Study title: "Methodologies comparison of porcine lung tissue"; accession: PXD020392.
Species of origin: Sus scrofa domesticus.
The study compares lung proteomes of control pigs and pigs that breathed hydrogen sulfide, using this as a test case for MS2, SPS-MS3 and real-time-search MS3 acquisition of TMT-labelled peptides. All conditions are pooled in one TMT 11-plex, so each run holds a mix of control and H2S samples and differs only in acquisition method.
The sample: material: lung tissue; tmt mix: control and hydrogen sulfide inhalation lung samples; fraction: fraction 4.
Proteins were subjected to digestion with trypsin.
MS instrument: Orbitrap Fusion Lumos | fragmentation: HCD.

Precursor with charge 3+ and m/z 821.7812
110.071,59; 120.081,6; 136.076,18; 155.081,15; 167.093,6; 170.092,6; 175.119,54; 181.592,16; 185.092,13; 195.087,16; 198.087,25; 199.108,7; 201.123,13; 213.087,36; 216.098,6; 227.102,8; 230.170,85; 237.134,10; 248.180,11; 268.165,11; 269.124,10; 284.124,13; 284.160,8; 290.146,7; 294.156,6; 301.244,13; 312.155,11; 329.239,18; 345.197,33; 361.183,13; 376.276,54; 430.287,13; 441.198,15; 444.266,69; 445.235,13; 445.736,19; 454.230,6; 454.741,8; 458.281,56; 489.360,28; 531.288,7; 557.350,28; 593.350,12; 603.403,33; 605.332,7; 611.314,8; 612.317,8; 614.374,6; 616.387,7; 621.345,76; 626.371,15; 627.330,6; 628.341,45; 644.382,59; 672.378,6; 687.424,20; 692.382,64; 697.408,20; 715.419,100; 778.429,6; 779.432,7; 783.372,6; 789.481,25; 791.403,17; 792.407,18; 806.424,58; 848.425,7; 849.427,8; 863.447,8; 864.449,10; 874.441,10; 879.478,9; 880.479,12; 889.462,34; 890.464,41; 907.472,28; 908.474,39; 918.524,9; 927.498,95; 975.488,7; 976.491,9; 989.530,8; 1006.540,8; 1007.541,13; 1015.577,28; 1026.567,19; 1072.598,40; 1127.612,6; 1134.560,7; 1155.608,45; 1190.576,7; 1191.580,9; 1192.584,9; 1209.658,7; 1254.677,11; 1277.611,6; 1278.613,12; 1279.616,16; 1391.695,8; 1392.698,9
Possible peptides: {"(tmt)-VDISAPDVEVHGPEWNLK(tmt)": 0.99}
PTMs: a TMT 6/10/11-plex tag on the N-terminus and a TMT 6/10/11-plex tag on K18
Fragment annotation: 376.276 -> y1; 489.360 -> y2; 603.403 -> y3; 789.481 -> y4; 918.524 -> y5; 1015.577 -> y6; 1072.598 -> y7; 1209.658 -> y8; 605.332 -> y8++; 329.239 -> b1; 444.266 -> b2; 557.350 -> b3; 644.382 -> b4; 715.419 -> b5; 927.498 -> b7; 1026.567 -> b8; 1155.608 -> b9; 1254.677 -> b10; 626.371 -> b4-H2O; 697.408 -> b5-H2O; 301.244 -> a1; 616.387 -> a4; 687.424 -> a5; 1127.612 -> a9; 284.124 -> int(APD); 294.156 -> int(VHG); 312.155 -> int(PDV); 441.198 -> int(PDVE); 110.071 -> H immonium; 230.170 -> tag ion
Apparently also in the isolation window: (tmt)-DLYANTVLSGGTTM(ox)YPGIADR [z=3] - 175.119 -> y1; 290.146 -> y2; 361.183 -> y3; 458.281 -> b2; 531.288 -> y5; 621.345 -> b3; 628.341 -> y6; 692.382 -> b4; 791.403 -> y7; 806.424 -> b5; 907.472 -> b6; 1006.540 -> b7